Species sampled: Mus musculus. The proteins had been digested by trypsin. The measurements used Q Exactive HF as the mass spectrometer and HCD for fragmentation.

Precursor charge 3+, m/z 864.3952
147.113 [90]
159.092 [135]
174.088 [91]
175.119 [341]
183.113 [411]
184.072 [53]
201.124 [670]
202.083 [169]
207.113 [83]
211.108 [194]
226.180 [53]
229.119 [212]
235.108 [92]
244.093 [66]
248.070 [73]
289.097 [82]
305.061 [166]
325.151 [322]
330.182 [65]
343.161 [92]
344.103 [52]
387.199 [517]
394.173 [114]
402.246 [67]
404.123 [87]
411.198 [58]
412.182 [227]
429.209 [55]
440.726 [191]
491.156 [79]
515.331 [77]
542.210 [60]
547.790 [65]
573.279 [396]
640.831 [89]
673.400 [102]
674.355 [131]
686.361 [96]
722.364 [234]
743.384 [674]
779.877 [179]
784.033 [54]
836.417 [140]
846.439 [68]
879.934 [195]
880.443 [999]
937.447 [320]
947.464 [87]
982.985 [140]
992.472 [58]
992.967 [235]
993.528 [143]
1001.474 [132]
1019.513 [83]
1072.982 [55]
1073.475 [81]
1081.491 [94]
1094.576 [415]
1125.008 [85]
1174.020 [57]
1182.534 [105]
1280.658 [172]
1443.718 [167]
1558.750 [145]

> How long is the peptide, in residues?
It contains 21 residues.

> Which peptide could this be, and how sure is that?
* EVNSC(+57.02)QDSLDYWTIHGLWPDR, probability 0.99

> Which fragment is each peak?
159.092 imm W, 174.088 int(NS-CO), 175.119 y1+, 184.072 int(NS-H2O), 201.124 a2+, 202.083 int(NS), 211.108 b2-H2O+, 229.119 b2+, 244.093 int(QD), 248.070 int(SC(+57.02)), 289.097 int(C(+57.02)Q), 325.151 b3-H2O+, 343.161 b3+, 387.199 y3+, 404.123 int(C(+57.02)QD), 412.182 b4-H2O+, 440.726 y7++, 491.156 int(SC(+57.02)QD), 547.790 y9++, 573.279 y4+, 640.831 y10++, 686.361 y5+, 722.364 y11++, 743.384 y6+, 779.877 y12++, 836.417 y13++, 879.934 y14++, 880.443 y7+, 937.447 y15++, 992.472 y16-H2O++, 992.967 y16-NH3++, 993.528 y8+, 1001.474 y16++, 1072.982 y17-NH3++, 1073.475 y17-NH3++ isotope, 1081.491 y17++, 1094.576 y9+, 1125.008 y18++, 1280.658 y10+, 1443.718 y11+, 1558.750 y12+

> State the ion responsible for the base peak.
At m/z 880.443: y7+, corresponding to the last 7 residues (HGLWPDR), charge 1+.

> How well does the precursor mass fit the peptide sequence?
The calculated m/z is 864.3922, so the error is +3.5 ppm.

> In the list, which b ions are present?
b2 and b3.

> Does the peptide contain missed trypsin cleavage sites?
No missed cleavages.